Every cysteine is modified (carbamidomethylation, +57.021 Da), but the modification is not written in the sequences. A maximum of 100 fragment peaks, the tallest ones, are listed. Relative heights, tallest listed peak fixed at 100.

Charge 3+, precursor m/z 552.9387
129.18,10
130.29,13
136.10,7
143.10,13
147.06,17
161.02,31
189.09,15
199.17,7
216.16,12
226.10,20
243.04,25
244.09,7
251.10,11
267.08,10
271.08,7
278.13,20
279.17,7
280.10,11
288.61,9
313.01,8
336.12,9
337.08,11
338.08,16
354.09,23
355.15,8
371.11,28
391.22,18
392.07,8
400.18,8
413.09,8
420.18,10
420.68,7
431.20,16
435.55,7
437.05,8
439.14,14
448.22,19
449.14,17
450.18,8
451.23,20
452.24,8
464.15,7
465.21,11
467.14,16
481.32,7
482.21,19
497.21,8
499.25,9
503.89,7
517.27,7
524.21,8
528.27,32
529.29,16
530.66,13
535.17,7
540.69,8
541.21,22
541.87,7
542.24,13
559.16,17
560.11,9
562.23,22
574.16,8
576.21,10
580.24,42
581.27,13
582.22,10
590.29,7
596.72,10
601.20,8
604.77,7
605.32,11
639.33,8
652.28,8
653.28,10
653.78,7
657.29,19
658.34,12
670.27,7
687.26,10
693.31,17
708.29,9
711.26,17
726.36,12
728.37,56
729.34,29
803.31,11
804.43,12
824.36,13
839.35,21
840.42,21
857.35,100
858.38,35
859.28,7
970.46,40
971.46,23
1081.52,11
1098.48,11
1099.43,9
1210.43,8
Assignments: 147.06: y1 +K | 278.13: y2 +M | 391.22: y3 +L | 528.27: y4 +H | 657.29: y5 +E | 728.37: y6 +A | 857.35: y7 +E | 970.46: y8 +I | 1098.48: y9 +Q | 189.09: b2 +TS | 431.20: b4 +QN | 559.16: b5 +Q | 687.26: b6 +Q | 465.21: b8++ +IE | 639.33: y5-H2O | 1081.52: y9-NH3 | 604.77: y10-H2O++ | 670.27: b6-NH3 | 161.02: a2 | 729.34: y6 13C | 858.38: y7 13C | 971.46: y8 13C | 1099.43: y9 13C
Shortlist:
1. TSQNQQIEAEHLMK, probability 99%
Elemental formula: C68H113N21O25S
Theoretical neutral mass: 1655.7937 Da
Precursor mass error: +0.3 ppm
Matched intensity: 37%
Bonds covered: 11 of 13
Source protein: Chaperone protein ClpB (clpB, Q118T1)
Protein positions: 26-39
Measured neutral mass: 1655.794 Da
Order not fixed by the main ion series: T1-S2, Q3-N4

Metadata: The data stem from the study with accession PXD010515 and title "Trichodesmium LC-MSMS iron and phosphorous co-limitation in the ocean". Origin (species): Trichodesmium erythraeum IMS101. Proteolytic enzyme: trypsin. Mass spectrometer used: Orbitrap Fusion. The fragment scans are low resolution (about ±0.5 m/z).